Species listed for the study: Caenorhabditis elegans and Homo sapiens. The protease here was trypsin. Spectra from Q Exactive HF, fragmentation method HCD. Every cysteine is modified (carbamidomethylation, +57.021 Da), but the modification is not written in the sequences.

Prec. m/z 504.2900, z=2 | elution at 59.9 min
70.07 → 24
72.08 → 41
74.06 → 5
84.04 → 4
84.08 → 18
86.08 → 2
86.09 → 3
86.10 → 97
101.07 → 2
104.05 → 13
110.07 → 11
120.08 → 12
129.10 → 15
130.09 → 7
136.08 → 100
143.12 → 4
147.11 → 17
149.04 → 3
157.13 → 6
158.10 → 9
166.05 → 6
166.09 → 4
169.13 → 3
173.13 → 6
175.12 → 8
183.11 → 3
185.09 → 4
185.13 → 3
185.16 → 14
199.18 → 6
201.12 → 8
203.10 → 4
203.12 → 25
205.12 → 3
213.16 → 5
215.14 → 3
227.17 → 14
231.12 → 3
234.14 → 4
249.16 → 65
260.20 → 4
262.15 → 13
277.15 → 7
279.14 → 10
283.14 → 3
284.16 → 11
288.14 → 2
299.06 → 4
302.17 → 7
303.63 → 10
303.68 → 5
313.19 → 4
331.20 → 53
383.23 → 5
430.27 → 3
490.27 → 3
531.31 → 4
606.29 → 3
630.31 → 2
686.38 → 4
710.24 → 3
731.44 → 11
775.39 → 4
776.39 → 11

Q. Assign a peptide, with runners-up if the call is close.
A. YISITVPSK
Est. probability: 99%

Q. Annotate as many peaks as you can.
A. 70.07 is Imm-P; 72.08 is Imm-V; 74.06 is Imm-T; 84.08 is Imm-K-NH3; 86.10 is Imm-L/I; 129.10 is y1-H2O+; 130.09 is y1-NH3+; 136.08 is Imm-Y; 147.11 is y1+; 173.13 is int. IS-CO; 183.11 is int. IS-H2O; 185.09 is int. PS; 201.12 is int. IS; 215.14 is int. IT; 234.14 is y2+; 249.16 is a2+; 277.15 is b2+; 284.16 is int. VPS; 302.17 is int. SIT; 313.19 is y3-H2O+; 331.20 is y3+; 430.27 is y4+; 531.31 is y5+; 731.44 is y7+

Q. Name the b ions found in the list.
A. b2.

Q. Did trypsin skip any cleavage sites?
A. None present.

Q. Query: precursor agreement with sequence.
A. The computed m/z is 504.2922; the error is therefore -4.4 ppm.